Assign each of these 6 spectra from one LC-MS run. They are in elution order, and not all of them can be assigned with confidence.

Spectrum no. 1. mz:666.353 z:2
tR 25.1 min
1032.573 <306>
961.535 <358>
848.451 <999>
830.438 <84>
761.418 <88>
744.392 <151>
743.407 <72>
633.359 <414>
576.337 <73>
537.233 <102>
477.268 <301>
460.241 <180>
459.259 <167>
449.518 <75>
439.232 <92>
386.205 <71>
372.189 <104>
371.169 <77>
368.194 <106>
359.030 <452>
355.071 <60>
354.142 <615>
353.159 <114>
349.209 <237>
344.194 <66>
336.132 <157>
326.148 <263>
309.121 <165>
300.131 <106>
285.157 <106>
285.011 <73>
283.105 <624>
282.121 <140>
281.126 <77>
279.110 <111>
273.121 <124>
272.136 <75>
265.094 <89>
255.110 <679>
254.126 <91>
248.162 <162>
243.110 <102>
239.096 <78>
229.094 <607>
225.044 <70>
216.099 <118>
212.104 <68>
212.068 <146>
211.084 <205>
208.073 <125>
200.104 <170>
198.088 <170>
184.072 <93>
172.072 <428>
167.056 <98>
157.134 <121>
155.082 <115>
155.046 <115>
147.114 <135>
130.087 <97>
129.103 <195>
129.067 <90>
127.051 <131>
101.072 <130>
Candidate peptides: {"GNGAAISQGVQTTK": "99%"}
Marked peaks:
y1+: 147.114
y2+: 248.162
y3+: 349.209
y4+: 477.268
y5+: 576.337
y6+: 633.359
y7+: 761.418
y8+: 848.451
y9+: 961.535
y10+: 1032.573
b2+: 172.072
b3+: 229.094
b4+: 300.131
b5+: 371.169
y1-H2O+: 129.103
y1-NH3+: 130.087
y4-H2O+: 459.259
y4-NH3+: 460.241
y7-H2O+: 743.407
y7-NH3+: 744.392
y8-H2O+: 830.438
b2-NH3+: 155.046
b3-H2O+: 211.084
b3-NH3+: 212.068
b4-H2O+: 282.121
b4-NH3+: 283.105
b5-H2O+: 353.159
b5-NH3+: 354.142
a4+: 272.136
internal GA: 129.067
internal SQ-H2O: 198.088
internal GAA: 200.104
internal SQ: 216.099
internal NGA: 243.110
internal SQG-H2O: 255.110
internal SQG: 273.121
internal QGV: 285.157
internal SQGV: 372.189
internal ISQG: 386.205
immonium Q: 101.072

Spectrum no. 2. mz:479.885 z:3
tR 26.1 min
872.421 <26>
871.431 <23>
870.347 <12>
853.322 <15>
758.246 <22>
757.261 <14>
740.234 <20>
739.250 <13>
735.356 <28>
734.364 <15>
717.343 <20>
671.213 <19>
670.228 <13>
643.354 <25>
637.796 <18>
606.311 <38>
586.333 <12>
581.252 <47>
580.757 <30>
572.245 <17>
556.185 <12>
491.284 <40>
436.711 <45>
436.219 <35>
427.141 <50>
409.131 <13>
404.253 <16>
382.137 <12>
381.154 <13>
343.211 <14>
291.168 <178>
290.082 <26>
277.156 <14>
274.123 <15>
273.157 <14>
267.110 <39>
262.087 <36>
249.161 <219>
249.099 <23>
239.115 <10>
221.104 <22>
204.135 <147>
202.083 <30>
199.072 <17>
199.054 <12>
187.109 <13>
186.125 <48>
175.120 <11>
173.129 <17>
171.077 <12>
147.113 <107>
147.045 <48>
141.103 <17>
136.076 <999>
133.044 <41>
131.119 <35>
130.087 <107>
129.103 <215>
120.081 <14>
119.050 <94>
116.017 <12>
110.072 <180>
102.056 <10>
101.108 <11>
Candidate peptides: {"YIC[+57.0215]EHQ[+0.9840]DSISGK": "98%"}
Marked peaks:
y1+: 147.113
y2+: 204.135
y3+: 291.168
y4+: 404.253
y5+: 491.284
y6+: 606.311
y7+: 735.356
y8+: 872.421
y8++: 436.711
y10++: 581.252
y11++: 637.796
b2+: 277.156
y1-H2O+: 129.103
y1-NH3+: 130.087
y2-H2O+: 186.125
y2-NH3+: 187.109
y3-H2O+: 273.157
y7-H2O+: 717.343
y10-H2O++: 572.245
a2+: 249.161
internal EH-CO: 239.115
internal EH-H2O: 249.099
internal C[+57.0215]E-CO: 262.087
internal EH: 267.110
internal IC[+57.0215]: 274.123
internal C[+57.0215]E: 290.082
internal HQ[+0.9840]D: 382.137
internal C[+57.0215]EH-H2O: 409.131
internal C[+57.0215]EH: 427.141
internal C[+57.0215]EHQ[+0.9840]: 556.185
immonium K: 101.108
immonium E: 102.056
immonium H: 110.072
immonium C(cam): 133.044
immonium Y: 136.076

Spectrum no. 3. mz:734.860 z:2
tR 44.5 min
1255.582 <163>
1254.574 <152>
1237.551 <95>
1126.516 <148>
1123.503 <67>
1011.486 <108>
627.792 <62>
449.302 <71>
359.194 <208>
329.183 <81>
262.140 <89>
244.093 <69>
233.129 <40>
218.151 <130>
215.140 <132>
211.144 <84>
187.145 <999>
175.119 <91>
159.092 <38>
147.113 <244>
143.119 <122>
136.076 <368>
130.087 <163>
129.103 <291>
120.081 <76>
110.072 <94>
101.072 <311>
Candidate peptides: {"TIQDSEIWQQAK, carrying a sodium ion in place of a proton (+21.982 Da) at an undetermined site": "90%"}
Marked peaks:
y1+: 147.113
y2+: 218.151
y8+: 1011.486
y9+: 1126.516
y10+: 1254.574
y10++: 627.792
b2+: 215.140
b9+: 1123.503
y1-H2O+: 129.103
y1-NH3+: 130.087
y3-NH3+: 329.183
y10-NH3+: 1237.551
a2+: 187.145
internal QD: 244.093
immonium Q: 101.072
immonium W: 159.092
y10+ isotope: 1255.582

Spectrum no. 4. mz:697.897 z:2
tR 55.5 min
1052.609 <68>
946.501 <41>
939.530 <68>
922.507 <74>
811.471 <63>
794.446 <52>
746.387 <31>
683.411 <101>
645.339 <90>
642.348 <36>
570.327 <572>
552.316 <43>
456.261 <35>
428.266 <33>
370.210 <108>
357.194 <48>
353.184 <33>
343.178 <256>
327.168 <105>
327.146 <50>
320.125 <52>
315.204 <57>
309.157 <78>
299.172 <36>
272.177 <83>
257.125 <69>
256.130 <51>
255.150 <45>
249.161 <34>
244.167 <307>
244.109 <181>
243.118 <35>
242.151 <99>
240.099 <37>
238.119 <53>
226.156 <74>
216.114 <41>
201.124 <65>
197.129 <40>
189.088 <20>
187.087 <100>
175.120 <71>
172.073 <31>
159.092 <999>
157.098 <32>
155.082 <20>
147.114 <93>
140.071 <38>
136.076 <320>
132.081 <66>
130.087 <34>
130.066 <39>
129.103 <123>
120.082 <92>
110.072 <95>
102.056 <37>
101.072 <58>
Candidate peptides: {"VGWLQQIPGTAPK": "75%", "something else": "25%"}
Marked peaks:
y1+: 147.114
y2+: 244.167
y3+: 315.204
y6+: 570.327
y7+: 683.411
y8+: 811.471
y9+: 939.530
y10+: 1052.609
b2+: 157.098
b3+: 343.178
b4+: 456.261
y1-NH3+: 130.087
y2-H2O+: 226.156
y6-H2O+: 552.316
y8-NH3+: 794.446
a2+: 129.103
a4+: 428.266
internal PG: 155.082
internal GW-CO: 216.114
internal PGT-H2O: 238.119
internal LQ: 242.151
internal GW: 244.109
internal PGT: 256.130
internal QQ: 257.125
internal PGTA: 327.168
internal GWL: 357.194
internal LQQ: 370.210
immonium Q: 101.072
immonium W: 159.092

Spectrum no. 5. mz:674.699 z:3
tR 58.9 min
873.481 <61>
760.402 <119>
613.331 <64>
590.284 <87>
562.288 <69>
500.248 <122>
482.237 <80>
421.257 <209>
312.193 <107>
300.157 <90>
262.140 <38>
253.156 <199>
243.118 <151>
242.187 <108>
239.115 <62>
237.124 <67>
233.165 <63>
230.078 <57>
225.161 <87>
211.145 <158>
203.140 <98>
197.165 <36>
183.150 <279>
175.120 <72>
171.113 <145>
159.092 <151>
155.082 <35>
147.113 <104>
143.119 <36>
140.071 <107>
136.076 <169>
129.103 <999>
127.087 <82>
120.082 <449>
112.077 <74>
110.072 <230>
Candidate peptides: {"KIPITYDNGFLFIHTDK": "90%"}
Marked peaks:
y1+: 147.113
y2+: 262.140
y4+: 500.248
y5+: 613.331
y6+: 760.402
y7+: 873.481
b2+: 242.187
y1-H2O+: 129.103
y4-H2O+: 482.237
b2-NH3+: 225.161
internal PIT: 312.193
internal PITYD: 590.284
immonium H: 110.072
immonium F: 120.082
immonium Y: 136.076

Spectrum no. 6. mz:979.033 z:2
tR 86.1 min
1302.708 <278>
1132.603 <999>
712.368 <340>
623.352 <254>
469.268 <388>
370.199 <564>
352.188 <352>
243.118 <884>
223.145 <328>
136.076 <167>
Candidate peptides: {"[+26.0157]-ITEVWGIPSPIDTVFTR": "40%", "something else": "60%"}
Marked peaks:
y5+: 623.352
y10+: 1132.603
y12+: 1302.708
b3+: 370.199
b4+: 469.268
b6+: 712.368
b2-H2O+: 223.145
b3-H2O+: 352.188

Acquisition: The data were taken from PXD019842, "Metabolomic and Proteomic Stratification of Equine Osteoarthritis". Species sampled: Equus caballus. Sample details: material: synovial fluid; extract: ProteoMiner depleted. Protein digestion was performed with trypsin. The measurements were made on Q Exactive.